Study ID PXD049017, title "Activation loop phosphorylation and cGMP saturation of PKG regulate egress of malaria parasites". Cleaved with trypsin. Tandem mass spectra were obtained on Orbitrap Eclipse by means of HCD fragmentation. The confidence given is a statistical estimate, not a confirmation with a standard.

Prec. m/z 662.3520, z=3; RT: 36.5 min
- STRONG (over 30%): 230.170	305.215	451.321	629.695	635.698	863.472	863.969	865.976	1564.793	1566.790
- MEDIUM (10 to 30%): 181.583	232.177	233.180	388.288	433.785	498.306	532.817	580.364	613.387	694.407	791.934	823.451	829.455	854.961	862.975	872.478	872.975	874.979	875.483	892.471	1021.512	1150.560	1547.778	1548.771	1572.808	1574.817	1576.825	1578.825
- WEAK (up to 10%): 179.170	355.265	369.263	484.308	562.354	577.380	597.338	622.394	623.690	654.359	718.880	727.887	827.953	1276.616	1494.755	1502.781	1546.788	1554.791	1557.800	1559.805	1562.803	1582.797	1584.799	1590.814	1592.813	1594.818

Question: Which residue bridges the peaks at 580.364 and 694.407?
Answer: Delta = 114.043; match: asparagine (N) (residue mass 114.043).

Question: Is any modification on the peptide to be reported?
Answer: Yes, the following: a TMTpro tag on the N-terminus, a TMTpro tag on K1, phosphorylation on S4 and a TMTpro tag on K8.

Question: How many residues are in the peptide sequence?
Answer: 8 residues.

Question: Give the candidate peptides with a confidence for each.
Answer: {"[+304.2071]-K[+304.2071]EES[+79.9663]ENEK[+304.2071]": 0.99}

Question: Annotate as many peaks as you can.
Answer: 305.22 tag ion, 369.26 b1^2, 433.79 b2^2, 451.32 y1, 498.31 b3^2, 532.82 b4-H3PO4^2, 562.35 y2-H2O, 580.36 y2, 597.34 b5-H3PO4^2, 629.70 prec-H3PO4^3, 654.36 b6-H3PO4^2, 694.41 y3, 718.88 b7-H3PO4^2, 823.45 y4, 892.47 y5-H3PO4, 1021.51 y6-H3PO4, 1150.56 y7-H3PO4

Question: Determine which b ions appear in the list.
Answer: b1, b2 and b3.

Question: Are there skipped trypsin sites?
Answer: The missed-cleavage count is 1, with no cut after K1.

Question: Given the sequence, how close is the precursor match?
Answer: Error +0.3 ppm vs. calculated m/z 662.3518.

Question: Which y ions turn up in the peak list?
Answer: y1, y2, y3 and y4.